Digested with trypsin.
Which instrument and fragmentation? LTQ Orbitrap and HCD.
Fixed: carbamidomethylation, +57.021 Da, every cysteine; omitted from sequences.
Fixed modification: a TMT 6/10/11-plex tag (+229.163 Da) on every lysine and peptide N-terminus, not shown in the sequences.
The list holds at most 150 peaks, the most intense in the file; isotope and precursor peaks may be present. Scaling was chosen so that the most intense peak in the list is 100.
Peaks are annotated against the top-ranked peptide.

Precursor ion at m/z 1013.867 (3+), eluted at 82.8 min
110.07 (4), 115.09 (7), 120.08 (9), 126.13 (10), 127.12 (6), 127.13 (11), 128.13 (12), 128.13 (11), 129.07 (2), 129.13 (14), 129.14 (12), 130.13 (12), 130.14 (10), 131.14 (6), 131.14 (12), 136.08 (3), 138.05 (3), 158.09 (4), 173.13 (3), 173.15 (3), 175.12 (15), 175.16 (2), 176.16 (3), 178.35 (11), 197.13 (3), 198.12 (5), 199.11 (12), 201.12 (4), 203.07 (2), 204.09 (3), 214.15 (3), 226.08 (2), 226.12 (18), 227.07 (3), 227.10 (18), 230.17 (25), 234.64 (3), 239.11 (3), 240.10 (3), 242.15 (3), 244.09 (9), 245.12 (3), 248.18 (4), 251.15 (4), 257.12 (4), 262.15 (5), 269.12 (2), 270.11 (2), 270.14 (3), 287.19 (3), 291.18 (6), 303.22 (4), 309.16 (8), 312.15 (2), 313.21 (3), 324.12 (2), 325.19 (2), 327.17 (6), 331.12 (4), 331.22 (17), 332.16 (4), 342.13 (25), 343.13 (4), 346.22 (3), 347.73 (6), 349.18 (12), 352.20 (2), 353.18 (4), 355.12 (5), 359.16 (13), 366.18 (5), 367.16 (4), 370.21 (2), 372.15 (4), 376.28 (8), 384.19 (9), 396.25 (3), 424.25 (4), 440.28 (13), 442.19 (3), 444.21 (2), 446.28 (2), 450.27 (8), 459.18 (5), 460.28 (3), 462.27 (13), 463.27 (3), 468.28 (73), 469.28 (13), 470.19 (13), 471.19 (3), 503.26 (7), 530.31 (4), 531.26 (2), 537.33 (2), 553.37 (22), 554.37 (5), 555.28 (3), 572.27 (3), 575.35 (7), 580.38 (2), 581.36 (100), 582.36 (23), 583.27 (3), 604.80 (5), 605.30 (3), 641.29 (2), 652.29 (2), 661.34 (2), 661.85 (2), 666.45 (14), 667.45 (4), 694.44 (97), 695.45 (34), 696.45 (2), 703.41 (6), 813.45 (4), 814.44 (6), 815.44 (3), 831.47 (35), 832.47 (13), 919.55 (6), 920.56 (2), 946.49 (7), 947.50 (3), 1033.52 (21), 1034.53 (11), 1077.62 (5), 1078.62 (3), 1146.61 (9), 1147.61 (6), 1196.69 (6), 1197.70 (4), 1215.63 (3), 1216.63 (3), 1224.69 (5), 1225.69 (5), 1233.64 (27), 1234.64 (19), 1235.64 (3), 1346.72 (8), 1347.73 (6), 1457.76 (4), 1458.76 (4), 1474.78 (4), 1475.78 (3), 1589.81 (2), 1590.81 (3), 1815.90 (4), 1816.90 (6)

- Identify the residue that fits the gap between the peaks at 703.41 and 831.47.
  A residue mass of 128.06, that of glutamine (Q), matches the observed gap of 128.06.

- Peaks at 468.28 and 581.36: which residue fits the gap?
  gap=113.08; residue=leucine or isoleucine (L/I); residue mass=113.08

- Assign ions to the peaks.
  175.12: y(1) +R, 262.15: y(2) +S, 349.18: y(3) +S, 462.27: y(4) +L, 575.35: y(5) +I, 703.41: y(6) +Q, 831.47: y(7) +Q, 946.49: y(8) +D, 1033.52: y(9) +S, 1146.61: y(10) +L, 1233.64: y(11) +S, 1346.72: y(12) +L, 1474.78: y(13) +Q, 1589.81: y(14) +D, 1815.90: y(16) +PE, 331.22: b(1) +T, 468.28: b(2) +H, 234.64: b(2)^2+, 581.36: b(3) +L, 291.18: b(3)^2+, 694.44: b(4) +L, 347.73: b(4)^2+, 396.25: b(5)^2+ +P, 919.55: b(6) +Q, 460.28: b(6)^2+, 1077.62: b(8) +TG, 1224.69: b(9) +F, 158.09: y(1)-NH3, 245.12: y(2)-NH3, 332.16: y(3)-NH3, 813.45: y(7)-H2O, 814.44: y(7)-NH3, 1215.63: y(11)-H2O, 1457.76: y(13)-NH3, 450.27: b(2)-H2O, 530.31: b(8)-H2O^2+, 303.22: a(1), 440.28: a(2), 553.37: a(3), 666.45: a(4), 1196.69: a(9), 173.13: LS-CO internal, 198.12: PQ-CO internal, 199.11: PE-CO internal, 201.12: LS internal, 203.07: SD internal, 214.15: QL-CO internal, 226.12: PQ internal, 227.10: PE internal, 242.15: QL internal, 244.09: DQ internal, 251.15: HL internal, 257.12: QQ internal, 309.16: PQT-H2O internal, 324.12: PED-H2O internal, 327.17: PQT internal, 331.12: SDQ internal, 342.13: PED internal, 370.21: QQI internal, 372.15: DQQ internal, 384.19: PQTG internal, 444.21: DQLS internal, 459.18: SDQQ internal, 470.19: PEDQ internal, 531.26: PQTGF internal, 583.27: PEDQL internal, 110.07: immonium H, 120.08: immonium F, 230.17: whole tag, 126.13: reporter ion, 127.12: reporter ion, 127.13: reporter ion, 128.13: reporter ion, 128.13: reporter ion, 129.13: reporter ion, 129.14: reporter ion, 130.13: reporter ion, 130.14: reporter ion, 131.14: reporter ion, 131.14: reporter ion, 343.13: PED internal isotope, 463.27: y(4) isotope, 469.28: b(2) isotope, 471.19: PEDQ internal isotope, 554.37: a(3) isotope, 582.36: b(3) isotope, 667.45: a(4) isotope, 695.45: b(4) isotope, 696.45: b(4) 2nd isotope, 815.44: y(7)-NH3 isotope, 832.47: y(7) isotope, 920.56: b(6) isotope, 947.50: y(8) isotope, 1034.53: y(9) isotope, 1078.62: b(8) isotope, 1147.61: y(10) isotope, 1197.70: a(9) isotope, 1216.63: y(11)-H2O isotope, 1225.69: b(9) isotope, 1234.64: y(11) isotope, 1235.64: y(11) 2nd isotope, 1347.73: y(12) isotope, 1458.76: y(13)-NH3 isotope, 1475.78: y(13) isotope, 1590.81: y(14) isotope, 1816.90: y(16) isotope

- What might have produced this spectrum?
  {"THLLPQTGFPEDQLSLSDQQILSSR": "confident"}

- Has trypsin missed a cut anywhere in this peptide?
  No site was missed.